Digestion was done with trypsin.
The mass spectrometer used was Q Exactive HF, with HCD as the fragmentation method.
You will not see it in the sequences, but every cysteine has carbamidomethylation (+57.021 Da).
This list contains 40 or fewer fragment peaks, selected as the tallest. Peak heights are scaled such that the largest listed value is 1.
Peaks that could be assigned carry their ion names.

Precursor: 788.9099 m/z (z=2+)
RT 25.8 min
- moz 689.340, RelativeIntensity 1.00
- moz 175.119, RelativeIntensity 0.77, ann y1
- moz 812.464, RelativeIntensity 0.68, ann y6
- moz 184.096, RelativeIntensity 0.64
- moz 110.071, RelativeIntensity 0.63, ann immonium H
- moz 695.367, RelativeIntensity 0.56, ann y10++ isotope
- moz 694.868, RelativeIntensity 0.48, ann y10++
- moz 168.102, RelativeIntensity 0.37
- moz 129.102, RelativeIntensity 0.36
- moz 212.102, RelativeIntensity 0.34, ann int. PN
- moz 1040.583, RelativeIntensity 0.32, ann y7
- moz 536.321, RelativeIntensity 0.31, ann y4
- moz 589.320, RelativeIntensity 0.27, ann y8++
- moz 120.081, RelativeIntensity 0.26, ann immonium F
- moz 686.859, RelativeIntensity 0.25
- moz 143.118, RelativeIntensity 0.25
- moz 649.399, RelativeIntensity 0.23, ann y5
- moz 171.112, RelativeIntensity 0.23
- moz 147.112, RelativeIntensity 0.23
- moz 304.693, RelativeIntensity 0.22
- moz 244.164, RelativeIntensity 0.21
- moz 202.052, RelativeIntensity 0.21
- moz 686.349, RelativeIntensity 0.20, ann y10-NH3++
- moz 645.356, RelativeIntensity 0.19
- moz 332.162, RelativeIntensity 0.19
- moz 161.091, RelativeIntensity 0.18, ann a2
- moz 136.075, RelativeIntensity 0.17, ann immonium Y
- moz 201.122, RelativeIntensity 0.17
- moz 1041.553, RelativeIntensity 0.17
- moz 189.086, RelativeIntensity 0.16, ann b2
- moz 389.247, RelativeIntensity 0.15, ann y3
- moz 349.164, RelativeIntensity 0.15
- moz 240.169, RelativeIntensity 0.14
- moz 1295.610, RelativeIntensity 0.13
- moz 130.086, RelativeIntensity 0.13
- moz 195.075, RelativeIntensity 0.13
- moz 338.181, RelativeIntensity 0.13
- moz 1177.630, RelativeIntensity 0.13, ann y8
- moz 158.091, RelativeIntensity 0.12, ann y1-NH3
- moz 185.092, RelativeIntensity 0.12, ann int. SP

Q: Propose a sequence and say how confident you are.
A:
1. TSPNHK(succ)YIFTLR (prob. 99%)

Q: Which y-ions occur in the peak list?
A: y1, y3, y4, y5, y6, y7, y8 and y10.